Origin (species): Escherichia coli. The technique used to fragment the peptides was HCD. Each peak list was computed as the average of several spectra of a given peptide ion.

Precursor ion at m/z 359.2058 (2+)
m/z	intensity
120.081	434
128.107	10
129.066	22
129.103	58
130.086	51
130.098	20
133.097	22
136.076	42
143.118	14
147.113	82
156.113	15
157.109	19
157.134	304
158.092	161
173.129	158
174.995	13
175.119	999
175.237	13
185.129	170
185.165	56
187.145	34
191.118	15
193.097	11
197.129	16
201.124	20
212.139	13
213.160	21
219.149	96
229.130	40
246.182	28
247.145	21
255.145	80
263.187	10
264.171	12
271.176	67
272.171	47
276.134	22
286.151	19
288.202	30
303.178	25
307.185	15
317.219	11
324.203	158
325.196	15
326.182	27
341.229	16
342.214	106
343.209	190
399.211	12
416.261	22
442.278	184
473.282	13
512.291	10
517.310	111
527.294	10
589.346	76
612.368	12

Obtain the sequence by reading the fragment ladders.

Neutral mass 716.397 Da (precursor m/z 359.2058, 2+).

y series, reading in from the C-terminus, initial value water plus a proton (19.018):
y1 175.119: +156.101 = R
y2 272.171: +97.052 = P
y3 343.209: +71.038 = A
y4 442.278: +99.069 = V
y5 589.346: +147.068 = F
Last y ion to whole peptide (MH+): 128.06 = tentatively Q, or A + G, order unknown

Beginning at a proton (1.007), read the b ions from the N-terminus:
b(n) 129.066: +128.059 = tentatively Q, or A + G, order unknown
b(n) 276.134: +147.068 = F

So far the sequence reads [gap 128.059]FVAPR, with masses in place of the unread parts.

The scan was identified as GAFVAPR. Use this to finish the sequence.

128.059: GA, 128.059 by calculation
Calculated mass 716.397 Da; observed 716.397 Da.

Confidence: almost certain, 99%
Peaks accounted for:
ion	m/z
F immonium	120.081
b2	129.066
y1-H2O	157.109
y1-NH3	158.092
y1	175.119
int. FV-CO	219.149
int. FV	247.145
y2-NH3	255.145
y2	272.171
b3	276.134
y3-H2O	325.196
y3-NH3	326.182
y3	343.209
y4	442.278
y5	589.346